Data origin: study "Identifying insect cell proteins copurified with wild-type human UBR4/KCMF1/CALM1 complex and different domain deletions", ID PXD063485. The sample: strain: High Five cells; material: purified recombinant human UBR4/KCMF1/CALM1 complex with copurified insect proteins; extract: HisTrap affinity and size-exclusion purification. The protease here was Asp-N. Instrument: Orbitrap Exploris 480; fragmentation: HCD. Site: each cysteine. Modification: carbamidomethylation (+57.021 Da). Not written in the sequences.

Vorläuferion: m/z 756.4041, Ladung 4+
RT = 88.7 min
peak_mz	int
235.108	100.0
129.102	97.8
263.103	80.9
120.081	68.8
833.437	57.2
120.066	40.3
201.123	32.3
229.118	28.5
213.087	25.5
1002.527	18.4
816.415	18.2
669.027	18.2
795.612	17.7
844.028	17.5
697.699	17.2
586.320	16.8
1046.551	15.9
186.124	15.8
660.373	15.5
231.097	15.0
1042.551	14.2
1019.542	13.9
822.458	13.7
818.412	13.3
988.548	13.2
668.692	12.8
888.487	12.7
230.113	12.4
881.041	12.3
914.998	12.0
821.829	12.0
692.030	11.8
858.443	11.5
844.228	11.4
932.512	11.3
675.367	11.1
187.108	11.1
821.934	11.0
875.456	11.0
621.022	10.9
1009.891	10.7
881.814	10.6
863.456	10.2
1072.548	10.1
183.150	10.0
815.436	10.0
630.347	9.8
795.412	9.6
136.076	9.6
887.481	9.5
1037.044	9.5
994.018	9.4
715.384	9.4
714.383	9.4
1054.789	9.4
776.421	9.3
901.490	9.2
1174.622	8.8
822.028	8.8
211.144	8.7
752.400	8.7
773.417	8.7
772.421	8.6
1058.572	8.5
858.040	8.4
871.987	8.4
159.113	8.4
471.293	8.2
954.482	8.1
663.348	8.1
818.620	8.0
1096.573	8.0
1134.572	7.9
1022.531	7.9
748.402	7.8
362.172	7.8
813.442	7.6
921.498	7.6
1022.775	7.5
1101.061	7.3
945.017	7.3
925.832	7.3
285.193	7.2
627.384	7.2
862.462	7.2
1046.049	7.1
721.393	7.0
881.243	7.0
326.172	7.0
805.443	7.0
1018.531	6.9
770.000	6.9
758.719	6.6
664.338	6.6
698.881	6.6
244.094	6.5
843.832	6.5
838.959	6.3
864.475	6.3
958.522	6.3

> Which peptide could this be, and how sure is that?
DFVGKISQLKSWKSGNLDSVGTKLADQT, probability 0.99

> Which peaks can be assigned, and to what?
120.066	y1
675.367	y6
776.421	y7
833.437	y8
932.512	y9
1019.542	y10
1134.572	y11
263.103	b2
362.172	b3
660.373	b6
875.456	b8
988.548	b9
888.487	b16^2
945.017	b17^2
630.347	b17^3
1002.527	b18^2
668.692	b18^3
1046.049	b19^2
697.699	b19^3
1174.622	b22^2
887.481	b25^3
925.832	b26^3
230.113	y2-18
231.097	y2-17
815.436	y8-18
816.415	y8-17
858.443	b8-17
822.458	b15-18^2
994.018	b18-17^2
1037.044	b19-18^2
235.108	a2
159.113	int(SV-28)
186.124	int(GK)
187.108	int(SV)
201.123	int(IS)
229.118	int(LD)
244.094	int(DQ)
285.193	int(VGK)
120.081	immonium F
669.027	b18^3 iso1
1046.551	b19^2 iso1

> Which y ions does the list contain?
y1, y6, y7, y8, y9, y10 and y11.